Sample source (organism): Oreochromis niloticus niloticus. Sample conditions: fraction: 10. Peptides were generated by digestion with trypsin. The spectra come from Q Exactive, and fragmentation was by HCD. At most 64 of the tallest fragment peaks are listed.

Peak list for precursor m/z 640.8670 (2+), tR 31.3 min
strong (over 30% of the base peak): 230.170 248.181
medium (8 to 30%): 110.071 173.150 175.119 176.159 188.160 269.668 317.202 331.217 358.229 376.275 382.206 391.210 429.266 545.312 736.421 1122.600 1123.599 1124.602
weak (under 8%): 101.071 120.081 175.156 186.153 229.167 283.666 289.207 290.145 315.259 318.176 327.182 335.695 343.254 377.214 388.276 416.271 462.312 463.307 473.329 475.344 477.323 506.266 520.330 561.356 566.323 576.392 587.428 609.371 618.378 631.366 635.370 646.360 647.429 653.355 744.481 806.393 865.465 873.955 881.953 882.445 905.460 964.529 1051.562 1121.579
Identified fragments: y1+ +K[+229.1629] = 376.275, y2+ +V = 475.344, y3+ +C[+57.0215] = 635.370, y4+ +T = 736.421, y5+ +E = 865.465, y6+ +V = 964.529, b1+ +[+229.1629]-S = 317.202, b2+ +V = 416.271, b3+ +E = 545.312, b4+ +T = 646.360, b5+ +C[+57.0215] = 806.393, b6+ +V = 905.460, a1+ = 289.207, a2+ = 388.276, cleaved tag = 230.170
Putative IDs:
1) [+229.1629]-SVETC[+57.0215]VK[+229.1629] (prob. 99%)
Molecular formula: C49[13C]8H99N11[15N]2O17S
Theoretical neutral mass: 1279.7212 Da
Error: -1.3 ppm
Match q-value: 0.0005
Measured neutral mass: 1279.719 Da
Residues the ladder does not order: none